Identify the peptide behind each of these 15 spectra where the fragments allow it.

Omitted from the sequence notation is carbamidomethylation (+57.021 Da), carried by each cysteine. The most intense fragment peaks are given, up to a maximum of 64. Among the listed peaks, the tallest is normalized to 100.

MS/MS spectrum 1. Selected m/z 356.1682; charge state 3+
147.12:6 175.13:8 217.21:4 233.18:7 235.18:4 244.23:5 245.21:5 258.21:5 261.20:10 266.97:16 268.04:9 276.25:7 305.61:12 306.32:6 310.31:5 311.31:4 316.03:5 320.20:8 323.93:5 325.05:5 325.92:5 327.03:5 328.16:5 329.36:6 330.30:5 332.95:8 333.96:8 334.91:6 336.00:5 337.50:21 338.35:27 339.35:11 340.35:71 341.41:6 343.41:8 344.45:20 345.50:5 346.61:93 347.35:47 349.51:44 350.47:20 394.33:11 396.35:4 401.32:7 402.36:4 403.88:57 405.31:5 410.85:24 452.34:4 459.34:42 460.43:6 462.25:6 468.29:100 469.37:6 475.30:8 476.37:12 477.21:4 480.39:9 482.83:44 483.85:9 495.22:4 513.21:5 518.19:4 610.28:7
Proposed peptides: unassigned

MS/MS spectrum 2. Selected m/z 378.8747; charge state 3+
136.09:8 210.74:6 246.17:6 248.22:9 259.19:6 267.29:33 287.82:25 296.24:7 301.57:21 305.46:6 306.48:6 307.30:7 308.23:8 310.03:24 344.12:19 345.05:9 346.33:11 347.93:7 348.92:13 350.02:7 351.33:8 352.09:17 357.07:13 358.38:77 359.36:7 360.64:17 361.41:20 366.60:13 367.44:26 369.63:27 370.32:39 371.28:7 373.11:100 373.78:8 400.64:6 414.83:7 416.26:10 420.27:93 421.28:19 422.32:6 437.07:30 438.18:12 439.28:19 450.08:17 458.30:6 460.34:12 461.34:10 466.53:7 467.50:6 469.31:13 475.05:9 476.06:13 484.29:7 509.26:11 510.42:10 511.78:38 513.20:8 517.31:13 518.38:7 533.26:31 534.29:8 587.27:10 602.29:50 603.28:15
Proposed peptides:
* NRPAYILCK - 75%
* something else - 25%
Peak labels: 373.11 = parent-H2O^3 | 420.27 = y3 | 358.38 = b6^2 | 602.29 = b5 | 267.29 = y4^2 | 533.26 = y4 | 301.57 = b5^2 | 439.28 = b4 | 421.28 = y3 isotope | 603.28 = b5 isotope | 348.92 = y5^2 | 534.29 = y4 isotope | 414.83 = b7^2 | 307.30 = y2

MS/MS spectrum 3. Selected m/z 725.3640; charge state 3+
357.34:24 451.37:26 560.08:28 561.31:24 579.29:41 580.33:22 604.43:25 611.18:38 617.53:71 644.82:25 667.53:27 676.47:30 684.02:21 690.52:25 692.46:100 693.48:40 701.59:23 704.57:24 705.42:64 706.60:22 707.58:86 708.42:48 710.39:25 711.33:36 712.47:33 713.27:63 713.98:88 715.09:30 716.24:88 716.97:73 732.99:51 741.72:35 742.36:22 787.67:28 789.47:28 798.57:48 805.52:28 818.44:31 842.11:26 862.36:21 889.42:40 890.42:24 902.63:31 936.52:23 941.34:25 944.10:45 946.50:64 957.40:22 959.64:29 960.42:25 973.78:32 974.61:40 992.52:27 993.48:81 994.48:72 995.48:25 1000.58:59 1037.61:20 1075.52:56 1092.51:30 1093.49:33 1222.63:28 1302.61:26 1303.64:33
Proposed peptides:
* EVEENQPDPETTLLQYLR - 90%
PTMs: none; Chemical formula: C94H148N24O35; Calculated monoisotopic mass: 2173.0539 Da; Precursor error: +7.5 ppm; Bond coverage: 9 of 17; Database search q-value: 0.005; Taxon: Magallana gigas
Peak labels: 692.46 = y5 | 617.53 = y10^2 | 1000.58 = b17^2 | 732.99 = b13-H2O^2 | 798.57 = b14^2 | 944.10 = b16^2 | 579.29 = y4 | 693.48 = y5 isotope | 711.33 = b6-H2O | 741.72 = b13^2 | 973.78 = y16^2 | 676.47 = b12-H2O^2 | 787.67 = y13^2 | 789.47 = b14-H2O^2 | 805.52 = y6 | 451.37 = y3 | 941.34 = b8 | 862.36 = b15^2

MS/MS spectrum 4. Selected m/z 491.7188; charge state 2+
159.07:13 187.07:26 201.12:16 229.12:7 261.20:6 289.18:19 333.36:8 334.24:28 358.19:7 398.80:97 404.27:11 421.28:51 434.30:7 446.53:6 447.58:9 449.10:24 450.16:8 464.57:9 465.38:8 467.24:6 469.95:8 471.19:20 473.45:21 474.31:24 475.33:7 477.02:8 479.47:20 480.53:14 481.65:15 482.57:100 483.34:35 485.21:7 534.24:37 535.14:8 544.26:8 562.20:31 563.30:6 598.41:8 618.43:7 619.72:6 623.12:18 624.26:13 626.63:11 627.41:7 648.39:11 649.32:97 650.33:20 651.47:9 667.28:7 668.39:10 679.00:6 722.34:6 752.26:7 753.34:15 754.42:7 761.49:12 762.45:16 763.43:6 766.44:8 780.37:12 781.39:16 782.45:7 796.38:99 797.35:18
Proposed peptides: unidentified

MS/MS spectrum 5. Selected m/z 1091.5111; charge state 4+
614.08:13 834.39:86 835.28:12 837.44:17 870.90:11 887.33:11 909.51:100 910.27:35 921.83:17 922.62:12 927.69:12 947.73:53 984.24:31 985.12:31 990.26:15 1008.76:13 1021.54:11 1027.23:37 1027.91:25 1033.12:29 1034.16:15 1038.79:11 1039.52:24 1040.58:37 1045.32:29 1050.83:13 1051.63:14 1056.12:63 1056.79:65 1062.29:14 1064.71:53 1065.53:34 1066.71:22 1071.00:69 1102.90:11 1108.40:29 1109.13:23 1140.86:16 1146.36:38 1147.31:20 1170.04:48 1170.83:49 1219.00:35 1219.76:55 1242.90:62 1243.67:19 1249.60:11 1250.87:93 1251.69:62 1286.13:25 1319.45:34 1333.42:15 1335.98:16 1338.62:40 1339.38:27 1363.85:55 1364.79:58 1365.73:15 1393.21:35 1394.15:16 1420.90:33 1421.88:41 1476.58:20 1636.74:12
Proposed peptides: unknown

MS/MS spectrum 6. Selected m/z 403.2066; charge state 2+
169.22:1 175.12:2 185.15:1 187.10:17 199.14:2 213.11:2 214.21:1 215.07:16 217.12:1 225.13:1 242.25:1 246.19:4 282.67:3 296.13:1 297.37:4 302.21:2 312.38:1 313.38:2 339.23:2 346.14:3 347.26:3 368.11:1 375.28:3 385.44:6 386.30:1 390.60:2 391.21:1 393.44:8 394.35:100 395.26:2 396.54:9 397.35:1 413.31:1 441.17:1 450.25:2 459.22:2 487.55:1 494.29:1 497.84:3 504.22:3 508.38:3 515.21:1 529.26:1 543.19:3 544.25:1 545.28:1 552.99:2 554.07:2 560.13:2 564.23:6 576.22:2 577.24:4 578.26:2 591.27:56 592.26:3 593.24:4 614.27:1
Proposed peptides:
* DVSESLR - 60%
* something else - 40%
Peak labels: 394.35 = parent-H2O^2 | 591.27 = y5 | 187.10 = a2 | 215.07 = b2 | 504.22 = y4 | 592.26 = y5 isotope | 375.28 = y3 | 175.12 = y1

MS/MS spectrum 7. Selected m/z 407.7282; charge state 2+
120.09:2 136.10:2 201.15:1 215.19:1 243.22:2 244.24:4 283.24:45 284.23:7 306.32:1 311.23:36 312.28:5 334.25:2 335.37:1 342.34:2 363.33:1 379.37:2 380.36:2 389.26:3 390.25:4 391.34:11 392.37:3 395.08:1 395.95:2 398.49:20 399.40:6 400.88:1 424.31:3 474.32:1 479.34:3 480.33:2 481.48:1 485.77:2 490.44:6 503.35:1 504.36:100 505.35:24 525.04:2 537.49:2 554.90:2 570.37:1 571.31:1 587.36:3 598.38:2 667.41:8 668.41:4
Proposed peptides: no reliable match

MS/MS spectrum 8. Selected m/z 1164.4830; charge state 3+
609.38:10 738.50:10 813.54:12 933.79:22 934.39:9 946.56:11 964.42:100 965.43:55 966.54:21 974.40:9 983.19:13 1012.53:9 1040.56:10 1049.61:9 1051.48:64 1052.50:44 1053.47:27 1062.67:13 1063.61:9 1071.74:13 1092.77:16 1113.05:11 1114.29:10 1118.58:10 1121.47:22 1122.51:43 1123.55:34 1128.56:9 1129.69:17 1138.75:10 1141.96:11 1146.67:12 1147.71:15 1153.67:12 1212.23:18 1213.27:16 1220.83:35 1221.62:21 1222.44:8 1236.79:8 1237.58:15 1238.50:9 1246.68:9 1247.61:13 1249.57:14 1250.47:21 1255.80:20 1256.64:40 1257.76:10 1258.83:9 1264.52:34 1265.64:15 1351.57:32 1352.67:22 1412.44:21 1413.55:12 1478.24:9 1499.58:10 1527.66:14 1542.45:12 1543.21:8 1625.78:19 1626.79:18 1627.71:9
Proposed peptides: unknown

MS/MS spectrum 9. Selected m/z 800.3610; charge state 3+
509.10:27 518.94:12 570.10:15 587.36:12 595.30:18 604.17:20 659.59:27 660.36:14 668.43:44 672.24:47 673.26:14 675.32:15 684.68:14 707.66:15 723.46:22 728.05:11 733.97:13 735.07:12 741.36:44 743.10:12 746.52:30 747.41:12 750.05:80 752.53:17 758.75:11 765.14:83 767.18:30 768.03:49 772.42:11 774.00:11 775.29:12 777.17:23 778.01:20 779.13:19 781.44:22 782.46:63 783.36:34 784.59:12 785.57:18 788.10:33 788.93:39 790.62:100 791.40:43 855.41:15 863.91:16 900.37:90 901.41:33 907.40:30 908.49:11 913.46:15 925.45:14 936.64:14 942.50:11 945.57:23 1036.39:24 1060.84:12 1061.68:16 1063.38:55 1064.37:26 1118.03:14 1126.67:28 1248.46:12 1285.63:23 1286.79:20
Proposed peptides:
* SHQLEQALENGQYVEYCAMK isolated at M+1 - 90%
PTMs: only the fixed ones; Chemical formula: C102H156N28O35S2; Calculated monoisotopic mass: 2397.0729 Da; Bond coverage: 10 of 19
Peak labels: 900.37 = y7 | 750.05 = b13^2 | 1063.38 = y8 | 672.24 = y5 | 668.43 = b12^2 | 901.41 = y7 isotope | 907.40 = b8 | 746.52 = y12^2 | 1126.67 = b19^2 | 509.10 = y4 | 1064.37 = y8 isotope | 1036.39 = b9 | 945.57 = b16^2 | 604.17 = b11^2 | 595.30 = b5 or b11-H2O^2 | 863.91 = b15^2 | 673.26 = y5 isotope | 1248.46 = y10 | 518.94 = b9^2 | 1060.84 = b18^2 | 908.49 = b8 isotope

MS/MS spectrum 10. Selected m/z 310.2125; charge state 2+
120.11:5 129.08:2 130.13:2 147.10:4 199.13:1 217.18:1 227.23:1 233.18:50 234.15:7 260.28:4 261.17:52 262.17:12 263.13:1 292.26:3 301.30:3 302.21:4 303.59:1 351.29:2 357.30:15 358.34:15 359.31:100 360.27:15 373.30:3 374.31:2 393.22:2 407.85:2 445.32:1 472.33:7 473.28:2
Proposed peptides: no confident match

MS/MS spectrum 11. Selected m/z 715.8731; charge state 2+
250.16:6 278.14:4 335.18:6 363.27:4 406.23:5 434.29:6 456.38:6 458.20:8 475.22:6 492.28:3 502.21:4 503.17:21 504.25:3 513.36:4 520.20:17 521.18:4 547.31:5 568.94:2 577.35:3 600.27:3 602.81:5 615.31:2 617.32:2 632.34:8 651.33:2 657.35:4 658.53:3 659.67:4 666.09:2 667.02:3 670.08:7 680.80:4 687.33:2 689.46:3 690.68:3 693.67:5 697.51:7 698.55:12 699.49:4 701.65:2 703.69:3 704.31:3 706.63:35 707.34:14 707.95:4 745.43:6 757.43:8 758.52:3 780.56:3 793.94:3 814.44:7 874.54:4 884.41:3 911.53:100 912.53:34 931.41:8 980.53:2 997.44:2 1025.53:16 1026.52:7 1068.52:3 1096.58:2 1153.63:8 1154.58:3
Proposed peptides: no reliable match

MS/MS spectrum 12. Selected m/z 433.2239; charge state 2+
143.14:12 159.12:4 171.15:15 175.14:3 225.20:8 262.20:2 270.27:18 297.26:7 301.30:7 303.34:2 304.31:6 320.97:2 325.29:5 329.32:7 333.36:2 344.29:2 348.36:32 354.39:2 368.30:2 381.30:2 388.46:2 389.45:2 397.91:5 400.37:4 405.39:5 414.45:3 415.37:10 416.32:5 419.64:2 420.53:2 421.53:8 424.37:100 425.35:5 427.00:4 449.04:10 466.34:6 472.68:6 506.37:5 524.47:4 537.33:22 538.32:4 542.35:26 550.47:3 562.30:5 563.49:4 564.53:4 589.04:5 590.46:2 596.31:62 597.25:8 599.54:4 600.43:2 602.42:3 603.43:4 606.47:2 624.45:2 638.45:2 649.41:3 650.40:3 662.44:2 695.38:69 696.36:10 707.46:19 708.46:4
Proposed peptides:
* GIVYEER - 35%
* something else - 65%
Peak labels: 424.37 = parent-H2O^2 | 695.38 = y5 | 596.31 = y4 | 348.36 = y5^2 | 270.27 = b3 | 171.15 = b2 | 143.14 = a2 | 696.36 = y5 isotope | 415.37 = b4-H2O or y3-H2O | 597.25 = y4 isotope | 304.31 = y2 | 562.30 = b5 | 175.14 = y1

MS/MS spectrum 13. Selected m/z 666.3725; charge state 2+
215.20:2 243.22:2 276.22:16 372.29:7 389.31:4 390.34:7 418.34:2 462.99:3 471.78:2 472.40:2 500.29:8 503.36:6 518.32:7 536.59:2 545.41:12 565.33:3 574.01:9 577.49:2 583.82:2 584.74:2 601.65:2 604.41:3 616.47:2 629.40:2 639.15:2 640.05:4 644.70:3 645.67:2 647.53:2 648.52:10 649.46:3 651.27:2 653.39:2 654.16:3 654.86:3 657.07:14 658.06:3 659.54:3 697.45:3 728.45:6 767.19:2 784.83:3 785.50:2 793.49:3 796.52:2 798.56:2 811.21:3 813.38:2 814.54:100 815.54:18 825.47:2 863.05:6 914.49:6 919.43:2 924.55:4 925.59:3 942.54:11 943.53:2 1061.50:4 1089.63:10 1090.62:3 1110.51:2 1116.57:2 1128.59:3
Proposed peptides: no reliable match

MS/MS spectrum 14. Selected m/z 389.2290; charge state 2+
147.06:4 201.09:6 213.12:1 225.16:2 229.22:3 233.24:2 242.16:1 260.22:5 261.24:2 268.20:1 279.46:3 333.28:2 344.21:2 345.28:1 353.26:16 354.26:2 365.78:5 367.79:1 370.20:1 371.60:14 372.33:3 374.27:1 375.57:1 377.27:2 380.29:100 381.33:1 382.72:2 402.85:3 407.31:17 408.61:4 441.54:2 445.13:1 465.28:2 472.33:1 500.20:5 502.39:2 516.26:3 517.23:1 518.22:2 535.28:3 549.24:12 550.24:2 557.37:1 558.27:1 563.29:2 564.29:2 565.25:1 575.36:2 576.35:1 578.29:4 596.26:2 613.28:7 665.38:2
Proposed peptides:
* AAVEFIK - 50%
* something else - 50%
Peak labels: 380.29 = parent-H2O^2 | 407.31 = y3 | 353.26 = b4-H2O | 613.28 = b6-H2O | 500.20 = b5-H2O | 260.22 = y2 | 147.06 = y1 | 354.26 = b4-H2O isotope

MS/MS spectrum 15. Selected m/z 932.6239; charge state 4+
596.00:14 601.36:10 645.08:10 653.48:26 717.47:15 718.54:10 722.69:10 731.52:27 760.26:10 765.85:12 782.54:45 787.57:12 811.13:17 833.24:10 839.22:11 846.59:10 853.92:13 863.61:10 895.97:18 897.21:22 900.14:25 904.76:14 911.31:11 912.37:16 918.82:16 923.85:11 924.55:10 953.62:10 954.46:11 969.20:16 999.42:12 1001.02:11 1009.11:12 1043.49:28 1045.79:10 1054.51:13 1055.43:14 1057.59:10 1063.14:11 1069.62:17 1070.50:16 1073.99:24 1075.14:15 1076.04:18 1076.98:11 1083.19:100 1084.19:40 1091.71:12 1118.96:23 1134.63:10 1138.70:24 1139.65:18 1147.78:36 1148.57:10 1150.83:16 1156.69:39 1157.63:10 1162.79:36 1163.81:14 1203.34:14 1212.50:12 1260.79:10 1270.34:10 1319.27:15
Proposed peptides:
* SDDAQSDDEDNEEICVDETDDMHTDVSSANQLK - 30%
* something else - 70%
Peak labels: 1083.19 = y19^2 | 782.54 = b14^2 | 895.97 = y16^2 | 953.62 = y17^2 | 846.59 = y8

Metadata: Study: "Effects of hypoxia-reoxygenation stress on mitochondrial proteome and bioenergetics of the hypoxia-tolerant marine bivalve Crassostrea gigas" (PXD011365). The sample was obtained from Magallana gigas. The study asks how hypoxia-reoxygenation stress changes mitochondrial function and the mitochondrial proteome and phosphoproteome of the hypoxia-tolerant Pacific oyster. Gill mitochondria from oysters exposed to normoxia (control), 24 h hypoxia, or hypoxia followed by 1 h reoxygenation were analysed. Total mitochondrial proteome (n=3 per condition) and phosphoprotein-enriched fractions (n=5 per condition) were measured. Protein cleavage by trypsin. Expect fragment mass errors of up to 0.5 m/z.